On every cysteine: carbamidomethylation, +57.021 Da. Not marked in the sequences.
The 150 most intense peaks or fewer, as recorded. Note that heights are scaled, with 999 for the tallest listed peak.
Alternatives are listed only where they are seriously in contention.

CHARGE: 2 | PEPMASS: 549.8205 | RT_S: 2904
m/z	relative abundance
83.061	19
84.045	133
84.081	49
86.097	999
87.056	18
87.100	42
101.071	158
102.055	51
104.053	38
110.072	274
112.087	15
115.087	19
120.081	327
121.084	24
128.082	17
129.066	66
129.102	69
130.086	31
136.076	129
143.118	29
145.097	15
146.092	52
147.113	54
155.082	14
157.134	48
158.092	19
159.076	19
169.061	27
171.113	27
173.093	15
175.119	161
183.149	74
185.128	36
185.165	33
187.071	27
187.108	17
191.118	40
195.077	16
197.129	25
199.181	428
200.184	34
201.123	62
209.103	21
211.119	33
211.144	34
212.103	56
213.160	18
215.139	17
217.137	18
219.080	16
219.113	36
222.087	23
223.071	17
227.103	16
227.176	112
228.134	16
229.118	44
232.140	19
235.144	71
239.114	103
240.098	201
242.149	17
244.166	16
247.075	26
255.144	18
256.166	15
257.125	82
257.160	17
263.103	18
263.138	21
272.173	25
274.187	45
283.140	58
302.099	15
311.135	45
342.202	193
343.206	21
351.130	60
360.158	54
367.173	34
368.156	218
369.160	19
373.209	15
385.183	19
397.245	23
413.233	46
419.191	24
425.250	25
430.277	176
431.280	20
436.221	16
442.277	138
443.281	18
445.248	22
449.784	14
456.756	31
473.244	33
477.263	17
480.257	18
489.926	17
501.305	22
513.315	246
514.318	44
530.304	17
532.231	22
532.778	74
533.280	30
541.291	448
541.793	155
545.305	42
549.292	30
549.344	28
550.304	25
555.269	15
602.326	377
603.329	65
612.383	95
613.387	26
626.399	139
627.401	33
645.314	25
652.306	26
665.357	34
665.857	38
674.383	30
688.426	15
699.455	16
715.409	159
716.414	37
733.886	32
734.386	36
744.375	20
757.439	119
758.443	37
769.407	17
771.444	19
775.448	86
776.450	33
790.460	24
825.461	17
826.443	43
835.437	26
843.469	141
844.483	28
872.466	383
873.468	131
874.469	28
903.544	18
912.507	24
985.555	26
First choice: IIDMIAPIGR (0.99)
Error: -0.2 ppm
Share of listed intensity explained: 36%
Cleavages seen: 8 of 9
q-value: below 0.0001
Protein match: Transcription termination factor Rho (rho, A0AAE5ZEC5)
Taxon: Cupriavidus necator
Neutral mass: 1097.626 Da
Peak labels: y1 +R at 175.12, y2 +G at 232.14, y4 +PI at 442.28, y5 +A at 513.32, y5^2+ at 257.16, y6 +I at 626.40, y7 +M at 757.44, y8 +D at 872.47, y9 +I at 985.56, b2 +II at 227.18, b3 +D at 342.20, b4 +M at 473.24, y1-NH3 at 158.09, y4-NH3 at 425.25, a2 at 199.18, a4 at 445.25, internal IDM at 360.16, immonium L/I at 86.10, immonium M at 104.05, immonium R-NH3 at 112.09, immonium L/I M+1 at 87.10, a2 M+1 at 200.18, b3 M+1 at 343.21, y4 M+1 at 443.28, y5 M+1 at 514.32, y6 M+1 at 627.40, y7 M+1 at 758.44, y8 M+1 at 873.47, y8 M+2 at 874.47

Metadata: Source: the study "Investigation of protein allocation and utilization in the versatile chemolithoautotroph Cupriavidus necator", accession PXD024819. The sample derives from Cupriavidus necator H16. Bead-beating lysis in urea/TEAB, DTT reduction, chloroacetamide alkylation, Lys-C and trypsin digestion, SPE cleanup; nanoLC C18 (50 cm) 90 min gradient on Q Exactive HF, data-dependent top-8 acquisition, label-free. Recorded for this sample: strain: H16 (DSM 428); genome: GCA_000009285.2; material: whole cells; setting: chemostat steady state; medium: minimal medium, ammonium limitation (fructose carbon source); dilution rate: 0.20 per hour. For digestion, trypsin was used. Note that the data were acquired on Q Exactive HF with HCD fragmentation.